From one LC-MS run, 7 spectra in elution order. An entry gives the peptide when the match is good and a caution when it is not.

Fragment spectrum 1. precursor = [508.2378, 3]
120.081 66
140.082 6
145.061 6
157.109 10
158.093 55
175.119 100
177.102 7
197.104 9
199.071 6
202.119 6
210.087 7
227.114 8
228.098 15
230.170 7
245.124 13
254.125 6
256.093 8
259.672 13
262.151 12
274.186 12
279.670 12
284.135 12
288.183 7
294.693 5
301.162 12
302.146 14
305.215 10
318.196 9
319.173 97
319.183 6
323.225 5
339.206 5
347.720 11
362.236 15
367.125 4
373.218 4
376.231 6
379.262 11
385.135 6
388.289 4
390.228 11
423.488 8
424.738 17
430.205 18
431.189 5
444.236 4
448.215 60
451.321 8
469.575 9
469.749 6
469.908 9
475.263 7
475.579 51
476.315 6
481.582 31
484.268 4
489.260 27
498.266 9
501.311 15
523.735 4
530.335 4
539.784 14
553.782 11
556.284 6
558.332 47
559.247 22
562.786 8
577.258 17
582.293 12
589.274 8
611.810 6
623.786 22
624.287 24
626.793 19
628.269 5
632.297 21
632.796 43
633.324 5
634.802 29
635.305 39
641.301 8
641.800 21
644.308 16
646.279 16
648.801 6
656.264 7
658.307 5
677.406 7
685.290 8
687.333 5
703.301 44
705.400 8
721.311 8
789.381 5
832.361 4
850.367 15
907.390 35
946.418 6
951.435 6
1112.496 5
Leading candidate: (tmtpro)-GRGFGS(ph)EEGSR
ID confidence: near certain
Mods: a TMTpro tag on the N-terminus and phosphorylation on S6 | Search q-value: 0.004 | Protein's organism: Mus musculus | Neutral mass: 1521.692 Da | Order not shown by the fragments: F4-G5
Annotation: 175.119 = y(1), 262.151 = y(2), 319.173 = y(3), 448.215 = y(4), 577.258 = y(5), 362.236 = b(1), 259.672 = b(2)++, 288.183 = b(3)++, 390.228 = b(5)++, 157.109 = y(1)-H2O, 158.093 = y(1)-NH3, 245.124 = y(2)-NH3, 301.162 = y(3)-H2O, 302.146 = y(3)-NH3, 430.205 = y(4)-H2O, 431.189 = y(4)-NH3, 559.247 = y(5)-H2O, 646.279 = y(6)-H3PO4, 703.301 = y(7)-H3PO4, 850.367 = y(8)-H3PO4, 907.390 = y(9)-H3PO4, 501.311 = b(2)-NH3, 558.332 = b(3)-NH3, 279.670 = b(3)-NH3++, 705.400 = b(4)-NH3, 424.738 = b(6)-H3PO4++, 489.260 = b(7)-H3PO4++, 553.782 = b(8)-H3PO4++, 582.293 = b(9)-H3PO4++, 475.579 = precursor-H3PO4+++, 145.061 = int GS, 120.081 = Imm-F, 305.215 = intact tag

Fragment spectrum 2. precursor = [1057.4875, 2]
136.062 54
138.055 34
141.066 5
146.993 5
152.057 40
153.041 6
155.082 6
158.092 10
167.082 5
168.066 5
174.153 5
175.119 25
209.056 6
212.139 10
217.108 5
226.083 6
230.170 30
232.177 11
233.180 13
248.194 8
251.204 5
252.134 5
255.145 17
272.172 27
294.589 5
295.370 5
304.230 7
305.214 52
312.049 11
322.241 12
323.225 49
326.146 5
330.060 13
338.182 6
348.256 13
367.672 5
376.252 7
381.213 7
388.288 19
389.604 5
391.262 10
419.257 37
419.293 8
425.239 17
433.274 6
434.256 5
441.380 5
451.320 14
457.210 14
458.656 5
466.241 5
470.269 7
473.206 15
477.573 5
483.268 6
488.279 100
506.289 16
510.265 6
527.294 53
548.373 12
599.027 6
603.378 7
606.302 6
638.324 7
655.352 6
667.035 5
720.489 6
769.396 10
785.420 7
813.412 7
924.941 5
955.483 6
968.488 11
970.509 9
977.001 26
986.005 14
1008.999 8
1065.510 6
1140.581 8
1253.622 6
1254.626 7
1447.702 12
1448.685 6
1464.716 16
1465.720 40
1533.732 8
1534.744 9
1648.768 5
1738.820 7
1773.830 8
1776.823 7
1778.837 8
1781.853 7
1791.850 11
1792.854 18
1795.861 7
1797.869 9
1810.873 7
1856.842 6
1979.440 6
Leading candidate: (tmtpro)-NSPNNM(ox)SLS(ph)NQPGTPR
ID confidence: toss-up
Other possibilities: (tmtpro)-NS(ph)PNNM(ox)SLSNQPGTPR (long shot); (tmtpro)-NSPNNM(ox)S(ph)LSNQPGTPR (long shot)
These differ only in where the modification sits.
Protein's organism: Mus musculus | Neutral mass: 2112.960 Da
Annotation (first sequence): 175.119 = y(1), 272.172 = y(2), 527.294 = y(5), 655.352 = y(6), 769.396 = y(7), 419.257 = b(1), 506.289 = b(2), 158.092 = y(1)-NH3, 255.145 = y(2)-NH3, 510.265 = y(5)-NH3, 638.324 = y(6)-NH3, 488.279 = b(2)-H2O, 813.412 = b(5)-H2O, 391.262 = a(1), 326.146 = int PNN, 305.214 = intact tag

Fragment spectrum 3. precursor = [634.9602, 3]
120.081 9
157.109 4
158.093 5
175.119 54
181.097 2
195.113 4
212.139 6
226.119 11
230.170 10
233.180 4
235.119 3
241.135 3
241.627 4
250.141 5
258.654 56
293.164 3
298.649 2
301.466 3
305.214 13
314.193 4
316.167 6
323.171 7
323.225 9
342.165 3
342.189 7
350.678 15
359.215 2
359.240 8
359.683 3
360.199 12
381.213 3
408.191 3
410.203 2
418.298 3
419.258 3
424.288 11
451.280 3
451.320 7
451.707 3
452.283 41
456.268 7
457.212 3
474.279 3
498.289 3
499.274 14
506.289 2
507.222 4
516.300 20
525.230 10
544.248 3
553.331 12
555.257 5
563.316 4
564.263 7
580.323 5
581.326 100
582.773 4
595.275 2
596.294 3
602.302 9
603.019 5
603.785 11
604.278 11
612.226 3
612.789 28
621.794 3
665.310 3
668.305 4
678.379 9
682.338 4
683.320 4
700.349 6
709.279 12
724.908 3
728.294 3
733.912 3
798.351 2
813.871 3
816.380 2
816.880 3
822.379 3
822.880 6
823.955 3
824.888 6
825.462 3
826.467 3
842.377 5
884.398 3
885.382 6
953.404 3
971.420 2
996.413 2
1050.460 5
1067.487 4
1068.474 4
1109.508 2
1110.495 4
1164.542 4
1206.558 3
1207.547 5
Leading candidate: (tmtpro)-FEPPQSDS(ph)DGQRR
ID confidence: near certain
Mods: a TMTpro tag on the N-terminus and phosphorylation on S8 | Protein's organism: Mus musculus | Neutral mass: 1901.859 Da | Order not shown by the fragments: P4-S8, G10-R12
Annotation: 175.119 = y(1), 516.300 = y(4), 258.654 = y(4)++, 316.167 = y(5)++, 452.283 = b(1), 581.326 = b(2), 678.379 = b(3), 157.109 = y(1)-H2O, 158.093 = y(1)-NH3, 314.193 = y(2)-NH3, 498.289 = y(4)-H2O, 499.274 = y(4)-NH3, 250.141 = y(4)-NH3++, 700.349 = y(6)-H3PO4, 350.678 = y(6)-H3PO4++, 408.191 = y(7)-H3PO4++, 451.707 = y(8)-H3PO4++, 564.263 = y(10)-H3PO4++, 612.789 = y(11)-H3PO4++, 563.316 = b(2)-H2O, 424.288 = a(1), 553.331 = a(2), 602.302 = precursor-H3PO4+++, 195.113 = int PP, 226.119 = int PQ, 323.171 = int PPQ, 342.189 = int GQR, 410.203 = int PPQS, 525.230 = int PPQSD, 120.081 = Imm-F, 305.214 = intact tag

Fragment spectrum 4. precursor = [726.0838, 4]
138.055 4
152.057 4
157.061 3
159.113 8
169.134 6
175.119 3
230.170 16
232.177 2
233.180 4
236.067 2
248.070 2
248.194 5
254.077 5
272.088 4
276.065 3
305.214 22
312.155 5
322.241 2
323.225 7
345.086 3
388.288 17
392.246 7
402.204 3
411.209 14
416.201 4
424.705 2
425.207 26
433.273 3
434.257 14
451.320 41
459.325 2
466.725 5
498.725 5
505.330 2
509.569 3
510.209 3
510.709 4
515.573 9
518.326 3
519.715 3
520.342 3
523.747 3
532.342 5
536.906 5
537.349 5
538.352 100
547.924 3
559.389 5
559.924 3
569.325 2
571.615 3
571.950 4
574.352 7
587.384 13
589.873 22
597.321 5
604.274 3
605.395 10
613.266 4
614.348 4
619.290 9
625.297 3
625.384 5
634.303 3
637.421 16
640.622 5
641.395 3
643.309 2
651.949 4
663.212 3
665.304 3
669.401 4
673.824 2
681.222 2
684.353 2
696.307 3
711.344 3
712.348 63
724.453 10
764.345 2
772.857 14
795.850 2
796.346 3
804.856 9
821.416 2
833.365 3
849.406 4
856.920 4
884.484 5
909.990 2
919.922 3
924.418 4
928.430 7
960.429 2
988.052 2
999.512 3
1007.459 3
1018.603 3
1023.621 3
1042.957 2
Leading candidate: (tmtpro)-EYDHM(ox)NGSRES(ph)PVDC(cam)SVSK(tmtpro)
ID confidence: likely
Other possibilities: (tmtpro)-EYDHM(ox)NGS(ph)RESPVDC(cam)SVSK(tmtpro) (long shot)
These differ only in where the modification sits.
Protein's organism: Mus musculus | Neutral mass: 2900.306 Da
Annotation (first sequence): 451.320 = y(1), 538.352 = y(2), 637.421 = y(3), 724.453 = y(4), 884.484 = y(5), 999.512 = y(6), 434.257 = b(1), 597.321 = b(2), 712.348 = b(3), 849.406 = b(4), 425.207 = b(4)++, 498.725 = b(5)++, 520.342 = y(2)-H2O, 416.201 = b(4)-H2O++, 804.856 = b(11)-H3PO4++, 960.429 = b(14)-H3PO4++, 569.325 = a(2), 684.353 = a(3), 821.416 = a(4), 248.070 = int C(cam)S, 276.065 = int DC(cam), 312.155 = int PVD, 305.214 = intact tag

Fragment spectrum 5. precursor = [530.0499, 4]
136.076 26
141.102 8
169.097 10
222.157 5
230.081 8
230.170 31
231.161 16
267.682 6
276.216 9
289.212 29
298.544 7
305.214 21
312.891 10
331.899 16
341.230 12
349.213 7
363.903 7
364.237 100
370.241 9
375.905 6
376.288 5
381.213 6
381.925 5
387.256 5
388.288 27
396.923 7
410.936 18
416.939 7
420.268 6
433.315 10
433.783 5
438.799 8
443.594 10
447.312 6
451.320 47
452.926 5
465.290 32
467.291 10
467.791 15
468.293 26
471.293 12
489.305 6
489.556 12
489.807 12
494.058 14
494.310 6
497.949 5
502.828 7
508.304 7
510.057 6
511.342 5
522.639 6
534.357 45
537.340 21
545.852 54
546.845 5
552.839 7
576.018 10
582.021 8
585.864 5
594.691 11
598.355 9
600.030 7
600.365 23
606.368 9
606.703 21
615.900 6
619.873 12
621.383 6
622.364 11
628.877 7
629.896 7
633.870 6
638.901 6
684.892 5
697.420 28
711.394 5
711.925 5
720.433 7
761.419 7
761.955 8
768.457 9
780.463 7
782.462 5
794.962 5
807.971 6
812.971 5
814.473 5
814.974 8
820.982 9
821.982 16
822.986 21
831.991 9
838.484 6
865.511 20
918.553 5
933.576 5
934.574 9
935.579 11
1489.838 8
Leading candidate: (tmtpro)-RK(tmtpro)QS(ph)PAYM(ox)K(tmtpro)
ID confidence: near certain
Mods: a TMTpro tag on the N-terminus, a TMTpro tag on K2, phosphorylation on S4, oxidation on M8 and a TMTpro tag on K9 | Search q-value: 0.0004 | Protein's organism: Mus musculus | Neutral mass: 2116.170 Da | Order not shown by the fragments: S4-A6
Annotation: 451.320 = y(1), 598.355 = y(2), 761.419 = y(3), 381.213 = y(3)++, 231.161 = b(1)++, 447.312 = b(2)++, 298.544 = b(2)+++, 511.342 = b(3)++, 341.230 = b(3)+++, 452.926 = b(6)+++, 534.357 = y(2)-CH4SO, 697.420 = y(3)-CH4SO, 349.213 = y(3)-CH4SO++, 768.457 = y(4)-CH4SO, 865.511 = y(5)-CH4SO, 438.799 = b(2)-NH3++, 502.828 = b(3)-NH3++, 545.852 = b(4)-H3PO4++, 629.896 = b(6)-H3PO4++, 136.076 = Imm-Y, 305.214 = intact tag

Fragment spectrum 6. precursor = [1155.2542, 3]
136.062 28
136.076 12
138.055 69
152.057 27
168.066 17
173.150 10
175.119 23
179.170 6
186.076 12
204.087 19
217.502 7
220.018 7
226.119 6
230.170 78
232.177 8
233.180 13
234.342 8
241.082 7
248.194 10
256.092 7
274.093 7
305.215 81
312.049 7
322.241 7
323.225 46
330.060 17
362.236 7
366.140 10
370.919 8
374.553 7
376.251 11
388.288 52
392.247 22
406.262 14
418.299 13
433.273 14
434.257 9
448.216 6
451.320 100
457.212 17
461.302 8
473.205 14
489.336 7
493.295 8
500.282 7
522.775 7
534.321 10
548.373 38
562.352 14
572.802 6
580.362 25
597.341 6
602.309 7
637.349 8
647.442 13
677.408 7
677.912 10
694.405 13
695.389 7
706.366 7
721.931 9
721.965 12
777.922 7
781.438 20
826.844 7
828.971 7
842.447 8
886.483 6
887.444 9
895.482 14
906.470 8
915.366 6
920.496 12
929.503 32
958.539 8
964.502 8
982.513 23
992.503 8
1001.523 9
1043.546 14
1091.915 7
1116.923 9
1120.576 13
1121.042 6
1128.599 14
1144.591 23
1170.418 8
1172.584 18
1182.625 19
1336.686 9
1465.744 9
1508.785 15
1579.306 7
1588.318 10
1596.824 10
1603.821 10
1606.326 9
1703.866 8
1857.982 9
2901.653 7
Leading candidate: (tmtpro)-STGSSYREPK(tmtpro)SS(ph)PTQSLSNSNEK(tmtpro)
ID confidence: very likely
Other possibilities: (tmtpro)-STGSSYREPK(tmtpro)S(ph)SPTQSLSNSNEK(tmtpro) (long shot)
These differ only in where the modification sits.
Mods: a TMTpro tag on the N-terminus, a TMTpro tag on K10, phosphorylation on S12 and a TMTpro tag on K23 | Protein's organism: Mus musculus | Neutral mass: 3462.741 Da | Order not shown by the fragments: G3-S4, S5-Y6, P9-S12, T14-Q15, S16-L17
Annotation (first sequence): 451.320 = y(1), 580.362 = y(2), 694.405 = y(3), 781.438 = y(4), 895.482 = y(5), 982.513 = y(6), 1182.625 = y(8), 706.366 = y(10)++, 1508.785 = y(11), 392.247 = b(1), 493.295 = b(2), 637.349 = b(4), 887.444 = b(6), 1043.546 = b(7), 1172.584 = b(8), 562.352 = y(2)-H2O, 964.502 = y(6)-H2O, 886.483 = b(11)-NH3++, 1857.982 = b(12)-H3PO4, 929.503 = b(12)-H3PO4++, 1336.686 = b(20)-H3PO4++, 1144.591 = a(8), 136.076 = Imm-Y, 305.215 = intact tag

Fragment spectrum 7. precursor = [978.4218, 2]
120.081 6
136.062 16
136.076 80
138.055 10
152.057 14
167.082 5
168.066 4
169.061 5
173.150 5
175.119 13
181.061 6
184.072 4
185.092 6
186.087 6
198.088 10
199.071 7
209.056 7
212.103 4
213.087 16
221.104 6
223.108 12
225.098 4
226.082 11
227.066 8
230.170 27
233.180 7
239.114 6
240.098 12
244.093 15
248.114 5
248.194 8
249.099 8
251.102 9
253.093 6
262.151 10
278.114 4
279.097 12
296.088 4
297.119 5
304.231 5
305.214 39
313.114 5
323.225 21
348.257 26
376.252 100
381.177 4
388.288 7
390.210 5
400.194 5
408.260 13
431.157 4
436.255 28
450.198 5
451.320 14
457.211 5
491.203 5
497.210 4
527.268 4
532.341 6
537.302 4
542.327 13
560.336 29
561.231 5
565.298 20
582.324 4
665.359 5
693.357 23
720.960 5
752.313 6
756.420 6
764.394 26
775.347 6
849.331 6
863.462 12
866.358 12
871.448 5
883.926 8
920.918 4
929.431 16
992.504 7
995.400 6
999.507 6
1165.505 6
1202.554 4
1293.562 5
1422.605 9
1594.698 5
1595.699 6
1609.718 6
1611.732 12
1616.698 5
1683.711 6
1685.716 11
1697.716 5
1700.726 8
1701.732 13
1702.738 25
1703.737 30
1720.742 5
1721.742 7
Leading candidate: (tmtpro)-MEQAVENFNC(cam)S(ph)RS
ID confidence: very likely
Other possibilities: (tmtpro)-MEQAVENFNC(cam)SRS(ph) (long shot)
These differ only in where the modification sits.
Mods: a TMTpro tag on the N-terminus, carbamidomethylation on C10 and phosphorylation on S11 | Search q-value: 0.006 | Protein's organism: Mus musculus | Neutral mass: 1954.829 Da | Order not shown by the fragments: N7-S11, R12-S13
Annotation (first sequence): 262.151 = y(2), 436.255 = b(1), 565.298 = b(2), 693.357 = b(3), 764.394 = b(4), 863.462 = b(5), 992.504 = b(6), 491.203 = y(4)-H3PO4, 752.313 = y(6)-H3PO4, 866.358 = y(7)-H3PO4, 995.400 = y(8)-H3PO4, 1165.505 = y(10)-H3PO4, 1293.562 = y(11)-H3PO4, 1422.605 = y(12)-H3PO4, 408.260 = a(1), 537.302 = a(2), 665.359 = a(3), 929.431 = precursor-H3PO4++, 120.081 = Imm-F, 305.214 = intact tag

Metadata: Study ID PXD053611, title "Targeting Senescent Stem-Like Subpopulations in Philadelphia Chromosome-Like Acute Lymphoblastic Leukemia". The analysed material came from Mus musculus. The study looks for mechanisms of therapeutic escape in CRLF2-rearranged Ph-like acute lymphoblastic leukemia patient-derived xenografts treated in vivo with the JAK inhibitor ruxolitinib. Leukemia cells harvested at five treatment timepoints from two xenograft models were combined in one TMT16 phosphoproteomics pool. The pool was fractionated, and each run is one fraction. Sample conditions: run type: fraction series; material: leukemia cells from xenograft; health: CRLF2-rearranged Ph-like B-cell acute lymphoblastic leukemia; treatment: ruxolitinib in vivo; extract: TiO2 phosphopeptide enrichment; mixed channels: ruxolitinib 0, 3, 7, 28, 56 days in two xenograft models; fraction: 16. Protein digestion was performed with trypsin. Precursors were fragmented using HCD; instrument: Q Exactive HF.